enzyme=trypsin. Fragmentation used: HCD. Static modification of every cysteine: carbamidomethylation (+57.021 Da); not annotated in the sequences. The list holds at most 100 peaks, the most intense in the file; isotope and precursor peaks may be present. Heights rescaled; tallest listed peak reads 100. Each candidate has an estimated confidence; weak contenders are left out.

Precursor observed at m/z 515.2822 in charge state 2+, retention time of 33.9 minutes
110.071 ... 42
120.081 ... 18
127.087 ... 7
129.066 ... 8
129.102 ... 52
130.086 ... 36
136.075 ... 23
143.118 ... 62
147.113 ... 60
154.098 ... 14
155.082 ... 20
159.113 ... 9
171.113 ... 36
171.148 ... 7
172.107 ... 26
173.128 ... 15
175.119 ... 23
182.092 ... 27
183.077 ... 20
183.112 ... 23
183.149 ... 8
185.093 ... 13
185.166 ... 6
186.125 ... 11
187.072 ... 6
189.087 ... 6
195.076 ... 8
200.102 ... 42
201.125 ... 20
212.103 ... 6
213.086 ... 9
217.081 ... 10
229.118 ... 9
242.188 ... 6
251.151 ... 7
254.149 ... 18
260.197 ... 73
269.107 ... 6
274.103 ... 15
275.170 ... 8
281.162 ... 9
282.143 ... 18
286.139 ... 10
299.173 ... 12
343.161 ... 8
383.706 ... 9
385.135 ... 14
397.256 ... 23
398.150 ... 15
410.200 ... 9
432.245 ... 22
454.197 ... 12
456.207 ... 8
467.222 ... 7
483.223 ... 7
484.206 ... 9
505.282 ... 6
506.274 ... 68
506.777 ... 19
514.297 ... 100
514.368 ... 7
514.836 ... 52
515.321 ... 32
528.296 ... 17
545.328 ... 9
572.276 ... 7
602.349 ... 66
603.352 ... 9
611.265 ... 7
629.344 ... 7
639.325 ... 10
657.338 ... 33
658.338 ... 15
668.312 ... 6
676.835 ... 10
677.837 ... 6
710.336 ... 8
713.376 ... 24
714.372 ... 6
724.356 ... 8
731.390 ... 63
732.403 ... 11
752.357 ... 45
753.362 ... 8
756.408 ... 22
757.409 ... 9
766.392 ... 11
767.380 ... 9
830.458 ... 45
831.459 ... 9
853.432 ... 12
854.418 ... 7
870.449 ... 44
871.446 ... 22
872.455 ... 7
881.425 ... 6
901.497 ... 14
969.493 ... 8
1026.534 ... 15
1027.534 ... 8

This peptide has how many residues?
10 residues long.

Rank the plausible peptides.
QAVEGLGDLK 99%

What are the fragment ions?
y2 260.197
prec-H2O^2+ 506.274
y6 602.349
y7 731.390
AV-CO internal 143.118
y1 147.113
y1-H2O 129.102
y8 830.458
b8-H2O 752.357
b2 200.102
AV internal 171.113
y1-NH3 130.086
b2-H2O 182.092
a2 172.107
y7-H2O 713.376
y4 432.245
b2-NH3 183.077
VE-CO internal 201.125
prec-H2O^2+ isotope 506.777
b3-NH3 282.143
y5-NH3 528.296
y9 901.497
b3 299.173
VEG internal 286.139
VE internal 229.118
b3-H2O 281.162
y5 545.328
b4-H2O 410.200
y6 isotope 603.352
y8 isotope 831.459
GLGD internal 343.161
b8-H2O isotope 753.362
b5-H2O 467.222
y2-H2O 242.188
EG internal 187.072
y7-H2O isotope 714.372

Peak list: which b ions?
b2 and b3.

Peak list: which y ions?
y1, y2, y4, y5, y6, y7, y8 and y9.

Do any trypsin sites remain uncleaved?
Missed sites: 0.